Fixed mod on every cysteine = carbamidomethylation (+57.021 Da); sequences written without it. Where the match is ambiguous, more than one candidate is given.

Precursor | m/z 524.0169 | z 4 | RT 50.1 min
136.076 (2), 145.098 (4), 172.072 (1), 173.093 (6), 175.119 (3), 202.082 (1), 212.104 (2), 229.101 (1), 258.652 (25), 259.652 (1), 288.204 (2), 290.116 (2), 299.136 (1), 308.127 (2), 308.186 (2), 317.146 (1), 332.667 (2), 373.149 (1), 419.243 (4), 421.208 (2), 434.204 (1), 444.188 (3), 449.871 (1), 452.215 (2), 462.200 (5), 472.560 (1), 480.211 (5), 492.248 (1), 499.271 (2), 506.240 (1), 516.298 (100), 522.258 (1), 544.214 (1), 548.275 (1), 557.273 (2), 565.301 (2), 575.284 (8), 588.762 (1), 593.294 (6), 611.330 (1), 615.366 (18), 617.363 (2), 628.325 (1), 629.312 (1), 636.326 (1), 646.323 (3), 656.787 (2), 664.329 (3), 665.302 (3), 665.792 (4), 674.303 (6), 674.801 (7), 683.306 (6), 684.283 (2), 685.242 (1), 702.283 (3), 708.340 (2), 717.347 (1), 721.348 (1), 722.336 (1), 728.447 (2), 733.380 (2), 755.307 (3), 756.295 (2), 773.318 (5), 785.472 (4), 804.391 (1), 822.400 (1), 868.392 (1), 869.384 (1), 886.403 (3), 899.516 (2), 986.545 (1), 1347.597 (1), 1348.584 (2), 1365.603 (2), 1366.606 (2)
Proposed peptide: ATGSYIAGTNGNSNGLVPMLR, probability 0.99
Modified residues: none
Elemental formula: C88H145N27O30S
Theoretical neutral mass: 2092.0371 Da
Precursor error: +0.6 ppm
Protein match: Ribonucleoside-diphosphate reductase large subunit (RRM1, P23921)
Location: 257-277
Organism: Homo sapiens
Measured neutral mass: 2092.038 Da
Interpreted peaks: immonium Y = 136.076; a2+ = 145.098; int(NG) = 172.072; b2+ = 173.093; y1+ = 175.119; int(NS) = 202.082; b3-H2O+ = 212.104; int(PM) = 229.101; y4++ = 258.652; y2+ = 288.204; int(GSY-H2O) = 290.116; b4-H2O+ = 299.136; int(GSY) = 308.127; y5++ = 308.186; b4+ = 317.146; int(NGNS) = 373.149; y3+ = 419.243; int(GSYI) = 421.208; a5+ = 452.215; b5-H2O+ = 462.200; b5+ = 480.211; y4-NH3+ = 499.271; y4+ = 516.298; a6+ = 565.301; b6-H2O+ = 575.284; b6+ = 593.294; y5+ = 615.366; y12++ = 636.326; b7-H2O+ = 646.323; b7+ = 664.329; b8+ = 721.348; y6+ = 728.447; y7+ = 785.472; b9-H2O+ = 804.391; b9+ = 822.400; y8+ = 899.516; y9+ = 986.545; b15-H2O+ = 1347.597; b15-NH3+ = 1348.584; b15+ = 1365.603; b15+ 13C = 1366.606

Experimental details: Sample from Homo sapiens. Enzyme: trypsin. Ion dissociation was performed by HCD.